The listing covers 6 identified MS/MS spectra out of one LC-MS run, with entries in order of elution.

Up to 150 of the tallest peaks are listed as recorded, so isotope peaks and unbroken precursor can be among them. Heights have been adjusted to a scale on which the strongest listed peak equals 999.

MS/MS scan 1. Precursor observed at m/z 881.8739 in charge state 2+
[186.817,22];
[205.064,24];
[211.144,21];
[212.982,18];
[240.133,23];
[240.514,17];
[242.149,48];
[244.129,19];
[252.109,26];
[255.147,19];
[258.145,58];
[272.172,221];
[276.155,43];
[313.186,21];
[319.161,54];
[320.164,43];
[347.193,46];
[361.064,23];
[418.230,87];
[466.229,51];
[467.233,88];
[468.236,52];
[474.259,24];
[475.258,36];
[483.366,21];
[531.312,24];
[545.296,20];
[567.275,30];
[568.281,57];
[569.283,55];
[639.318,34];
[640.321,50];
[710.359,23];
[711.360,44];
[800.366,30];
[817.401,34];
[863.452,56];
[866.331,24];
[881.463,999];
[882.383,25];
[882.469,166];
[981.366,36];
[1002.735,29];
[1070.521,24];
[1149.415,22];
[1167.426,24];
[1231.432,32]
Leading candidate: GM(ox)TDGGHEEDWIAAEK via the M+1 peak - strong, 85%
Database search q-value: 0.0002
Measured neutral mass: 1761.733 Da (M+1 peak)
Explained peaks: 418.23 (y4), 258.15 (y2-H2O), 347.19 (y3), 276.16 (y2), 1231.43 (b11), 205.06 (b2), 1167.43 (b11-CH4SO), 531.31 (y5), 866.33 (b9-CH4SO)

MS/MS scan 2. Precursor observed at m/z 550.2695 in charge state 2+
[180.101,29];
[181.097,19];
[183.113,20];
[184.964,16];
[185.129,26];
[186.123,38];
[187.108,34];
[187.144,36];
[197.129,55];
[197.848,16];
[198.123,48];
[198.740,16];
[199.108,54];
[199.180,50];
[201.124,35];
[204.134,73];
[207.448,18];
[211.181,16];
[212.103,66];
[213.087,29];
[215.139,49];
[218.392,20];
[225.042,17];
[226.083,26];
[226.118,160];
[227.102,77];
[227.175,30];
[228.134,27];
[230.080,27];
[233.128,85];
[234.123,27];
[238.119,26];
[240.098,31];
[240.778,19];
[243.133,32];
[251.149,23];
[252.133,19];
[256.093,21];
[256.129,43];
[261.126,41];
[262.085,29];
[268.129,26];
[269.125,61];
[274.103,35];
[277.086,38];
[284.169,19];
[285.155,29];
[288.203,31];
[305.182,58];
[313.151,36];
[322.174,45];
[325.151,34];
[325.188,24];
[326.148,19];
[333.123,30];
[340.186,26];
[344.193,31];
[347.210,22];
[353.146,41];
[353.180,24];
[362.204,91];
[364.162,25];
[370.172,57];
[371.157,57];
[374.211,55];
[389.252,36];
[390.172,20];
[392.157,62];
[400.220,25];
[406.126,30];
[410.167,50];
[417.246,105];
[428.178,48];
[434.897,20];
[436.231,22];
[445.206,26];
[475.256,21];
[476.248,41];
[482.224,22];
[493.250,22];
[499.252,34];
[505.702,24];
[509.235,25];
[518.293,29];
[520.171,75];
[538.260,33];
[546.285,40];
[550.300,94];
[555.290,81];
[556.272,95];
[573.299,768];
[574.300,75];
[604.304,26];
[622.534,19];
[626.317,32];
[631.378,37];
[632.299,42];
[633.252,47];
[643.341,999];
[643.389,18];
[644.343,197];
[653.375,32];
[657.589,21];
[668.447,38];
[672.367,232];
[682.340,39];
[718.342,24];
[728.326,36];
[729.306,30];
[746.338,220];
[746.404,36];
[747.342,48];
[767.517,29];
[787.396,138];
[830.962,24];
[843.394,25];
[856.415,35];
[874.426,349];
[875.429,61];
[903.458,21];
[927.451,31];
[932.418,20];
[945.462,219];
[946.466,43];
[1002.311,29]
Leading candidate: GPASDVPNGTGK - strong, 90%
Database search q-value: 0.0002
Measured neutral mass: 1098.524 Da
Termini: one end was not made by the enzyme
Explained peaks: 573.30 (y6), 874.43 (y9), 672.37 (y7), 945.46 (y10), 226.12 (b3), 787.40 (y8), 556.27 (y6-NH3), 362.20 (y4), 555.29 (y6-H2O), 574.30 (y6 M+1), 204.13 (y2), 875.43 (y9 M+1), 269.13 (internal-PNG), 305.18 (y3), 371.16 (internal-PASD), 370.17 (internal-PNGT), 410.17 (b5-H2O), 198.12 (a3), 428.18 (b5), 946.47 (y10 M+1), 256.13 (internal-PAS), 476.25 (y5), 186.12 (y2-H2O), 313.15 (b4), 274.10 (internal-ASD), 856.42 (y9-H2O), 187.11 (y2-NH3), 344.19 (y4-H2O), 927.45 (y10-H2O), 285.16 (a4), 238.12 (internal-PAS-H2O), 509.24 (b6-H2O), 256.09 (internal-ASD-H2O)

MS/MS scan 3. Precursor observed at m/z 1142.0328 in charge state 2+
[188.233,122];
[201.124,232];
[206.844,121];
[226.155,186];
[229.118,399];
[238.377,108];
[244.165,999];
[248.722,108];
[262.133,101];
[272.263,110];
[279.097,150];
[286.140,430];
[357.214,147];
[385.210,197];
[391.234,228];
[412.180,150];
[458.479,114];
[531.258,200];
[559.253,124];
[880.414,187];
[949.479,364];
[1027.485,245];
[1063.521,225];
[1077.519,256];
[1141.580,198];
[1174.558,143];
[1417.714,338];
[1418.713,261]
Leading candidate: VEGVYDSDPEKNPNAEFFPK via the M+1 peak - strong, 90%
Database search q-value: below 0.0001
Measured neutral mass: 2282.051 Da (M+1 peak)
Explained peaks: 244.17 (y2), 286.14 (b3), 229.12 (b2), 949.48 (y8), 1417.71 (y12), 1418.71 (y12 M+1), 1027.49 (y18(2+)), 201.12 (a2), 391.23 (y3), 1063.52 (y9), 385.21 (b4), 226.16 (y2-H2O), 279.10 (internal-YD), 412.18 (internal-PNAE), 357.21 (a4), 559.25 (internal-PNAEF)

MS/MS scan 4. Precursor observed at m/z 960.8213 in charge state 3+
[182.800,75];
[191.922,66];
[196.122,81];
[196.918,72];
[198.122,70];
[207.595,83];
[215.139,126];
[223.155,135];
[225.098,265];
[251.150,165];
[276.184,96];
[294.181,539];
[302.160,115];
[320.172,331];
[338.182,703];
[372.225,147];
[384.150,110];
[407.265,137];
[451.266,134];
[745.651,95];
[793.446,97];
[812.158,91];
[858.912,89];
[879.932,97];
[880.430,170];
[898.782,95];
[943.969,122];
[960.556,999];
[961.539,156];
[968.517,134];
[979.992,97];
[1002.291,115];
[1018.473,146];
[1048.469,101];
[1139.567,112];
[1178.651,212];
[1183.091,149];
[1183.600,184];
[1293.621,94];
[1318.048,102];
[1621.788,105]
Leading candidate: ISHLSNLTM(ox)RPFTDEAGAQGDTLIFK via the M+2 peak - strong, 90%
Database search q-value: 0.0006
Measured neutral mass: 2879.442 Da (M+2 peak)
Explained peaks: 338.18 (b3), 294.18 (y2), 320.17 (b3-H2O), 880.43 (b15(2+) M+1), 407.27 (y3), 451.27 (b4), 793.45 (y7), 879.93 (b15(2+))

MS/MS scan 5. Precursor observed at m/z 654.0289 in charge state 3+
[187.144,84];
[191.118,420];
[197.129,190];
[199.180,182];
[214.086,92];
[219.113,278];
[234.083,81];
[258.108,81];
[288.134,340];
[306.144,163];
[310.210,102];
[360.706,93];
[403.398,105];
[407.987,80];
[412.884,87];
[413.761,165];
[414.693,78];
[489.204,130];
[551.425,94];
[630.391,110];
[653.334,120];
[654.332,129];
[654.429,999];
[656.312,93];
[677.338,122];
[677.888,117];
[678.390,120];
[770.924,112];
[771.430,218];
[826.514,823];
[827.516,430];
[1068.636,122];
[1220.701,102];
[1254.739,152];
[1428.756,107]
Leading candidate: AFSIWTGQELPVDLVRK via the M+1 peak - strong, 90%
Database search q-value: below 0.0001
Measured neutral mass: 1959.065 Da (M+1 peak)
Explained peaks: 826.51 (y7), 827.52 (y7 M+1), 191.12 (a2), 288.13 (b3-H2O), 219.11 (b2), 771.43 (y13(2+) M+1), 197.13 (internal-PV), 413.76 (y7(2+)), 306.14 (b3), 1068.64 (y9), 678.39 (y12(2+) M+1), 677.89 (y12(2+)), 770.92 (y13(2+)), 630.39 (y5), 310.21 (internal-LPV), 258.11 (internal-QE)

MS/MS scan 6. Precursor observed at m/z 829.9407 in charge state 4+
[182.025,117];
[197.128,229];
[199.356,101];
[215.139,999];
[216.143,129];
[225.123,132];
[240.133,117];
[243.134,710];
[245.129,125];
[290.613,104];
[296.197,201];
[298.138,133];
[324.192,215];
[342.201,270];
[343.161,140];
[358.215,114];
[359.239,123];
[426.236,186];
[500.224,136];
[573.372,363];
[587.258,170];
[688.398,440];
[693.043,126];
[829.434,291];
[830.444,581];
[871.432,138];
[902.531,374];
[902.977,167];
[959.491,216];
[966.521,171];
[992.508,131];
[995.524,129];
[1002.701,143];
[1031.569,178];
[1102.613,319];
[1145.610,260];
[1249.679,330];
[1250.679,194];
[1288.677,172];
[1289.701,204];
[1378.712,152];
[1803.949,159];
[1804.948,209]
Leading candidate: ELVVSGAFHSPLM(ox)KPAEKEFAETLDTIAIR via the M+1 peak - strong, 85%
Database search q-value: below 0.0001
Measured neutral mass: 3315.734 Da (M+1 peak)
Explained peaks: 215.14 (a2), 243.13 (b2), 688.40 (y6), 902.53 (y8), 573.37 (y5), 1249.68 (y11), 1102.61 (y10), 342.20 (b3), 324.19 (b3-H2O), 1804.95 (y16 M+1), 1250.68 (y11 M+1), 426.24 (internal-KPAE), 1031.57 (y9), 966.52 (y17(2+)), 1803.95 (y16), 1378.71 (y12), 298.14 (internal-PAE), 225.12 (b2-H2O), 216.14 (a2 M+1), 359.24 (y3)

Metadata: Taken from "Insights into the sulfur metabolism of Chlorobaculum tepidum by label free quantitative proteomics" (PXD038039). This one is from Chlorobaculum tepidum TLS. Sample details: material: whole cell lysate; time: 40 hours post incubation. Enzyme: trypsin. For these spectra the fragmentation method was HCD.